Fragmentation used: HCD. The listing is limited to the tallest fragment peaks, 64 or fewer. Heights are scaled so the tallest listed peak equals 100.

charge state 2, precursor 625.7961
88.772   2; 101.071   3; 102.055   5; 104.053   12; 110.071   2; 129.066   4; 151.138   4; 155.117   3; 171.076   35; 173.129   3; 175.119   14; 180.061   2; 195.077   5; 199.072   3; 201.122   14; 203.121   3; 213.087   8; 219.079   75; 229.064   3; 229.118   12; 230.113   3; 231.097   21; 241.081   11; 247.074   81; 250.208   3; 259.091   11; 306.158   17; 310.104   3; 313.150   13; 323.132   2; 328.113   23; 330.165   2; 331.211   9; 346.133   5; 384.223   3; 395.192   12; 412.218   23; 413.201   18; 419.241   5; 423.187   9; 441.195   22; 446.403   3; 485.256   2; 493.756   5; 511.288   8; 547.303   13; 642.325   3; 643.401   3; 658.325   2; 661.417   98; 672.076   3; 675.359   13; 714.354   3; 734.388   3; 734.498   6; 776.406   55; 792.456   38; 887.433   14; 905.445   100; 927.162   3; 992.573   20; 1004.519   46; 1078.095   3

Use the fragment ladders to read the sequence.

A precursor at m/z 625.7961 with charge 2+ means a neutral mass of 1249.578 Da.

From the C-terminus, the y series, with water plus one proton (19.018) as its origin:
y1 175.119: +156.101 = R
y2 306.158: +131.039 = M
y3 419.241: +113.083 = L/I
y4 547.303: +128.062 = Q
y5 675.359: +128.056 = Q
y6 776.406: +101.047 = T
y7 905.445: +129.039 = E
y8 1004.519: +99.074 = V
Beyond the last y ion, up to the whole peptide (MH+): 246.07 = a gap that may be D + M (this step gives no order)

Together the steps give [246.07 Da]VETQQLMR, with each open stretch written as its mass. Any L could be I.

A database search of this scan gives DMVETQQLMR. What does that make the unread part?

DM weighs 246.067, for the gap of 246.07.
The whole peptide comes to 1249.579 Da, against 1249.578 measured.

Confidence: secure
Peak annotations: 175.119 = y1+ | 306.158 = y2+ | 419.241 = y3+ | 547.303 = y4+ | 675.359 = y5+ | 776.406 = y6+ | 905.445 = y7+ | 1004.519 = y8+ | 247.074 = b2+ | 658.325 = y5-NH3+ | 887.433 = y7-H2O+ | 493.756 = y8-H2O++ | 229.064 = b2-H2O+ | 219.079 = a2+ | 201.122 = int. VE-CO | 213.087 = int. ET-H2O | 229.118 = int. VE | 230.113 = int. TQ | 231.097 = int. ET | 330.165 = int. VET | 101.071 = imm. Q | 102.055 = imm. E | 104.053 = imm. M